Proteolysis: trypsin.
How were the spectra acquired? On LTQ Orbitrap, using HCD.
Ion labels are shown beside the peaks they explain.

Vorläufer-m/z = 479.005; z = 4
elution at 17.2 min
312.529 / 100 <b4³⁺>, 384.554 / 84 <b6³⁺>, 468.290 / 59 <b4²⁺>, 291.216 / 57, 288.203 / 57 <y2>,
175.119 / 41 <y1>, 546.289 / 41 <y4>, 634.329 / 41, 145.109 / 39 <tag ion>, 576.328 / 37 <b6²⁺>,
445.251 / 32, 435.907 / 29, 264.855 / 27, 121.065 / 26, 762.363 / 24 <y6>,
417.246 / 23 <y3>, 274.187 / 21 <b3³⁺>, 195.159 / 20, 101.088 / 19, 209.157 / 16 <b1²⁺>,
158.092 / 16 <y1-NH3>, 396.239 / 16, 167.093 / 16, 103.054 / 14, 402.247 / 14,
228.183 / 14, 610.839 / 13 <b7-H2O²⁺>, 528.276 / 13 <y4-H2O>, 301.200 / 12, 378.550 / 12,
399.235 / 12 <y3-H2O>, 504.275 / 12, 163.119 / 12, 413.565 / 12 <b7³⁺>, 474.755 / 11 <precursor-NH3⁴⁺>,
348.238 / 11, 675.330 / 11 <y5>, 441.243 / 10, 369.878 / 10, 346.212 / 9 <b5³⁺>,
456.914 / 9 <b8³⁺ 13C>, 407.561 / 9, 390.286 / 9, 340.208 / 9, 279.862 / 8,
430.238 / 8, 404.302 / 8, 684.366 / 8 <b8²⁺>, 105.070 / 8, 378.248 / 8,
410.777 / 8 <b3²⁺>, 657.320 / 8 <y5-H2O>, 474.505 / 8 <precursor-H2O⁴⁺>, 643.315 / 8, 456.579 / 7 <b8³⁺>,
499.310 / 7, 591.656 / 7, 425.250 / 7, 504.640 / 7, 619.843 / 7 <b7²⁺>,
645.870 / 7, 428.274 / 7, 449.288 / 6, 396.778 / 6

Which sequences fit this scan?
(itraq4)-K(itraq4)MK(itraq4)DTDSEEEIR
Confidence: 99%

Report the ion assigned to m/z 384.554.
The identity of the m/z 384.554 peak is b6³⁺: the first 6 residues (KMKDTD), charge 3+.

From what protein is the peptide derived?
Calmodulin-1 (CALM1, P0DP23), residues 76 to 87.

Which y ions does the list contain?
y1, y2, y3, y4, y5 and y6.